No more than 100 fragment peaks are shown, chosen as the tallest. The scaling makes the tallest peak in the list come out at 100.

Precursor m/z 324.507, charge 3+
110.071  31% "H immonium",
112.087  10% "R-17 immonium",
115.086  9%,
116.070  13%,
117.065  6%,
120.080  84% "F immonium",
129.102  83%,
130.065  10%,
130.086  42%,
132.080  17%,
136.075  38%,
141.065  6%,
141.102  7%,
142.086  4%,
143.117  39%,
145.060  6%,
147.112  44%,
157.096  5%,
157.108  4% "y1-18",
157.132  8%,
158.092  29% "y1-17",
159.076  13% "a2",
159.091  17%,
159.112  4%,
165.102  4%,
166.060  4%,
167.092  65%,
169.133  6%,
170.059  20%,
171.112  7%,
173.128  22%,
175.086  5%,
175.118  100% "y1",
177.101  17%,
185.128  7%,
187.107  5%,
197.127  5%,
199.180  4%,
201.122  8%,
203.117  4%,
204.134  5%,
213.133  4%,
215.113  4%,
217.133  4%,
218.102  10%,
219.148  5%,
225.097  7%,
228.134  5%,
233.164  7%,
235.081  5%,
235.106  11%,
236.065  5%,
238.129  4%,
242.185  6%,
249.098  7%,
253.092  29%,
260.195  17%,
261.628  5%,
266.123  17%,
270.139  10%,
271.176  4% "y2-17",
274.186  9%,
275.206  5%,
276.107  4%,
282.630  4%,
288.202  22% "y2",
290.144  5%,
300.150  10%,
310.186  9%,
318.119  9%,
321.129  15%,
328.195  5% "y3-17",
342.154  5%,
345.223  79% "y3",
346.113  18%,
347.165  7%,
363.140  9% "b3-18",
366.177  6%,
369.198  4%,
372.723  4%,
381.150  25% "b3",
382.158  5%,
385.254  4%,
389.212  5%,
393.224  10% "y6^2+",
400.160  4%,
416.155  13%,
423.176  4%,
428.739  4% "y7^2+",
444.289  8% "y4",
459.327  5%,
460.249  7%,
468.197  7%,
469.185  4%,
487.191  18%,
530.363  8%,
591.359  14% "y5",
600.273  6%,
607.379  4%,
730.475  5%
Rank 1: DAH[Carbamidomethyl]FVGIR
Conf.: probable, 85%
Alternative assignments: something unlisted (unlikely, 15%)
Modifications: carbamidomethylation on H3; Chemical formula: C43H66N14O12; Monoisotopic mass: 970.4985 Da; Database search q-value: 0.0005

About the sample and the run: Digestion of the proteins employed trypsin. Note that the data were acquired on Q Exactive HF with HCD fragmentation.